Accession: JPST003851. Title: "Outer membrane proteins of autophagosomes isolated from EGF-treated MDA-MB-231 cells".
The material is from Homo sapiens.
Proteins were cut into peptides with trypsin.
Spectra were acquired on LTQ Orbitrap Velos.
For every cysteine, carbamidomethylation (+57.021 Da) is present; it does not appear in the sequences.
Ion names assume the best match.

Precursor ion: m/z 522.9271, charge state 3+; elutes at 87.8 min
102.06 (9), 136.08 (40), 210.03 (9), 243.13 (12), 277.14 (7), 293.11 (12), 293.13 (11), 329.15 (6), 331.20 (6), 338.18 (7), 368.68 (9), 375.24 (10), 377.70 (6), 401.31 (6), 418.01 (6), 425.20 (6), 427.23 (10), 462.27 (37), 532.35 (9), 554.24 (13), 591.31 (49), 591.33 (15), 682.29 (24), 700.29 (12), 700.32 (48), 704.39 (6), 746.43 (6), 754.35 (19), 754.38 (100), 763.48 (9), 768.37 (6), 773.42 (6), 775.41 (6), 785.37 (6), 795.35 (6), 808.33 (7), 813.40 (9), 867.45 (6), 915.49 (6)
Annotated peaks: 375.24 -> y3+ +SIR, 462.27 -> y4+ +S, 591.31 -> y5+ +E, 754.38 -> y6+ +Y, 867.45 -> y7+ +I, 329.15 -> b3+ +QAE, 700.32 -> b6+ +LEE, 813.40 -> b7+ +I, 368.68 -> y6-H2O++, 425.20 -> b4-NH3+, 554.24 -> b5-NH3+, 682.29 -> b6-H2O+, 102.06 -> Imm-E, 136.08 -> Imm-Y
Proposed peptide: QAELEEIYESSIR (0.90)
Mods: none
Elemental formula: C67H107N17O26
Precursor error: +1.4 ppm
From protein: Adhesion G protein-coupled receptor E5 (ADGRE5, P48960)
Residues the ladder does not order: Q1-E3, L4-E6, S11-R13